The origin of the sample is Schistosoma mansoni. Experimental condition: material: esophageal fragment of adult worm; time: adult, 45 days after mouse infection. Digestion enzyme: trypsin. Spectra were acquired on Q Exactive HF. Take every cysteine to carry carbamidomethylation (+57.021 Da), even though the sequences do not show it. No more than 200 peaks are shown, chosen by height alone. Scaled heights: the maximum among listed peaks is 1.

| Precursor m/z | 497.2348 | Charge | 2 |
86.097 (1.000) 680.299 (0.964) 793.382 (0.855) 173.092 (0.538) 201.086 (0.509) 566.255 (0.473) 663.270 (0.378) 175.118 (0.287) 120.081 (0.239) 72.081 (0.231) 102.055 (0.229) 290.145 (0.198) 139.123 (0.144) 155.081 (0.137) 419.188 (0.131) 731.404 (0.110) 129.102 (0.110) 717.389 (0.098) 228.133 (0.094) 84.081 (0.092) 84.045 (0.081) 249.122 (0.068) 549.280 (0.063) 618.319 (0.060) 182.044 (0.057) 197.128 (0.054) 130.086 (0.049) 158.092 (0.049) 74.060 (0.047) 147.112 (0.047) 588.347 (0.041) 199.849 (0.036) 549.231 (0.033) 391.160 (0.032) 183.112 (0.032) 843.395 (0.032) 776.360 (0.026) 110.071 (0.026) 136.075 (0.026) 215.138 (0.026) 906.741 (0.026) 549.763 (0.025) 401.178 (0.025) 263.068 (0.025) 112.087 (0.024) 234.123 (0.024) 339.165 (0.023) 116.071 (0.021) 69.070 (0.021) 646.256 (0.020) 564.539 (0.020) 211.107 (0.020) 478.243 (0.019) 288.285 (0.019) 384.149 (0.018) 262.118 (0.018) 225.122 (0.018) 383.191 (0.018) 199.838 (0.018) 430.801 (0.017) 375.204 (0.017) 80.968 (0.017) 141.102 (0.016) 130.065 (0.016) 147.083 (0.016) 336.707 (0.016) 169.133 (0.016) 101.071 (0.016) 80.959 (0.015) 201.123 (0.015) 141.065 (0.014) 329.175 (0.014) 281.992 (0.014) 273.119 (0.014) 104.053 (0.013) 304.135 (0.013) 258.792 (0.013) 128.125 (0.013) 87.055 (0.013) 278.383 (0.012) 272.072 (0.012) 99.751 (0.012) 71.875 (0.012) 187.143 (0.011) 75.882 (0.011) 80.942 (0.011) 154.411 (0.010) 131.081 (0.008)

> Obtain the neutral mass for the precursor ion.
992.455 Da [(m/z − 1.00728) × 2].

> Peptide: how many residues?
Residues: 8.

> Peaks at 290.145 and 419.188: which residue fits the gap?
Delta = 129.043; match: glutamate (E) (residue mass 129.043).

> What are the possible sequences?
AEINFEDR
Posterior probability: 0.99

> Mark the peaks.
84.05 -> immonium E-H2O; 86.10 -> immonium L/I; 87.06 -> immonium N; 102.06 -> immonium E; 112.09 -> immonium R-NH3; 120.08 -> immonium F; 158.09 -> y1-NH3+; 173.09 -> a2+; 175.12 -> y1+; 201.09 -> b2+; 228.13 -> internal IN; 234.12 -> internal NF-CO; 262.12 -> internal NF; 273.12 -> y2-NH3+; 290.15 -> y2+; 375.20 -> internal INF; 391.16 -> internal NFE; 401.18 -> y3-H2O+; 419.19 -> y3+; 549.23 -> y4-NH3+; 566.26 -> y4+; 663.27 -> y5-NH3+; 680.30 -> y5+; 776.36 -> y6-NH3+; 793.38 -> y6+

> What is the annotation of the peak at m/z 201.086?
m/z 201.086 is identified as b2+, representing the first 2 residues (AE), charge 1+.

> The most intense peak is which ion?
m/z 86.097: immonium L/I, the immonium ion of leucine or isoleucine.

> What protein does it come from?
Filamin (A0A5K4E8T7), residues 2253 to 2260 (other genes whose proteins hold it: 4).

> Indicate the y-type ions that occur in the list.
y1, y2, y3, y4, y5 and y6.